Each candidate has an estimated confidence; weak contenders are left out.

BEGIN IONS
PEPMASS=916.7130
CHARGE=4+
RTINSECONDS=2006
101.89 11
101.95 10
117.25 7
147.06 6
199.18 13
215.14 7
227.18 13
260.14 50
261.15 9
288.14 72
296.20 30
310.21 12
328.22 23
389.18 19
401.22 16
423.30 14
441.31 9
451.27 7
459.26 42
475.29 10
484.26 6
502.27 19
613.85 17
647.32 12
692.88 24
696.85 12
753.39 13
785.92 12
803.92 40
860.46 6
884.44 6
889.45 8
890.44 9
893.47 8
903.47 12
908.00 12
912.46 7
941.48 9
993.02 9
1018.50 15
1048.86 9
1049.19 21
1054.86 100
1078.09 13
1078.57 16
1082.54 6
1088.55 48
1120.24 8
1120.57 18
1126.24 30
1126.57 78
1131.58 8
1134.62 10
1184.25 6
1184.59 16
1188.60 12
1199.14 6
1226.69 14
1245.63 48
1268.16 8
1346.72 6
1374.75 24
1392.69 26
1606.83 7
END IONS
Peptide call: IC(pam)LTPEDEGTHELGLSIVDADGTPLDKERMPIK, 0.40
Observed mass: 3662.823 Da
Labelled peaks: 451.27 y_7^2 | 1226.69 y_10 | 613.85 y_10^2 | 692.88 y_12^2 | 785.92 y_14^2 | 993.02 y_18^2 | 1134.62 y_21^2 | 1199.14 y_22^2 | 1346.72 y_25^2 | 1054.86 y_29^3 | 1088.55 y_30^3 | 1126.24 y_31^3 | 1184.25 y_32^3 | 288.14 b_2 | 401.22 b_3 | 502.27 b_4 | 484.26 b_4-H2O | 260.14 a_2 | 912.46 precursor-NH3^4 | 389.18 C(pam)LT internal | 1126.57 y_31^3 M+1 | 1184.59 y_32^3 M+1

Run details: Biological source: Akkermansia muciniphila ATCC BAA-835. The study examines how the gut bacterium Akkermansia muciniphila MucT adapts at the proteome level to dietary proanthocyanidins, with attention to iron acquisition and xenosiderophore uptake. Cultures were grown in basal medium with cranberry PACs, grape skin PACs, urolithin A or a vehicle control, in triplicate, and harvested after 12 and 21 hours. Digest: trypsin. Instrument and fragmentation method: Orbitrap Exploris 480, HCD.